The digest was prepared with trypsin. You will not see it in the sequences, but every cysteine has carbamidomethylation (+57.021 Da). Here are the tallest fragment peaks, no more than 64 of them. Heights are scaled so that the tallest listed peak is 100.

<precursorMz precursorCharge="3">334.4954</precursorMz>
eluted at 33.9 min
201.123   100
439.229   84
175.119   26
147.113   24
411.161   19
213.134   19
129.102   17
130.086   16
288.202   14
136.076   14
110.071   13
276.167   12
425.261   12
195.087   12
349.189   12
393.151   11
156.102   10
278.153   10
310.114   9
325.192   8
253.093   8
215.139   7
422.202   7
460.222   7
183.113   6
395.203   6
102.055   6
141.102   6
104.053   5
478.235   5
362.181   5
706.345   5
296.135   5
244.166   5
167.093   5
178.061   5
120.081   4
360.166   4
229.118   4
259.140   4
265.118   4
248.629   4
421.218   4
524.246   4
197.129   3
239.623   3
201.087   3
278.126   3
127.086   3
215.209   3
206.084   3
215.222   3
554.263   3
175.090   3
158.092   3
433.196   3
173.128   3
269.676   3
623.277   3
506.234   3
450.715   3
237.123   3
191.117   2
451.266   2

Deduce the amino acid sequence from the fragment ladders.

The precursor has m/z 334.4954 and charge 3+, which gives a neutral mass of 1000.464 Da.

Reading the y ions from the C-terminus, with water plus a proton (19.018) as the start:
y1 147.113: +128.095 = K
y2 278.153: +131.040 = M
y3 349.189: +71.036 = A
y4 478.235: +129.046 = E
y6 706.345: +228.110 = a gap that may be D + L/I, or E + V, or M + P (this step gives no order)
Gap between the last y ion and the whole peptide (MH+): 295.13 = an unassigned stretch

Series: b; read from: N-terminus; start: a proton (1.007):
b(n) 296.135: +295.128 = an unassigned stretch
b(n) 411.161: +115.026 = D
b(n) 524.246: +113.085 = L/I

The steps fix <295.128>DLEAMK, where a mass stands for residues that they leave open. I and L are not distinguished.

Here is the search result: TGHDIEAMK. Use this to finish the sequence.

Gap 295.128 -> TGH (295.128)
Calculated mass 1000.465 Da; observed 1000.464 Da.

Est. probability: 99%
Fragment matches: [(102.055, "immonium E"), (104.053, "immonium M"), (110.071, "immonium H"), (129.102, "y1-H2O"), (130.086, "y1-NH3"), (147.113, "y1"), (206.084, "b4^2"), (278.126, "b3-H2O"), (278.153, "y2"), (296.135, "b3"), (310.114, "GHD internal"), (349.189, "y3"), (393.151, "b4-H2O"), (411.161, "b4"), (422.202, "y7^2"), (450.715, "y8^2"), (460.222, "y4-H2O"), (478.235, "y4"), (506.234, "b5-H2O"), (524.246, "b5"), (706.345, "y6")]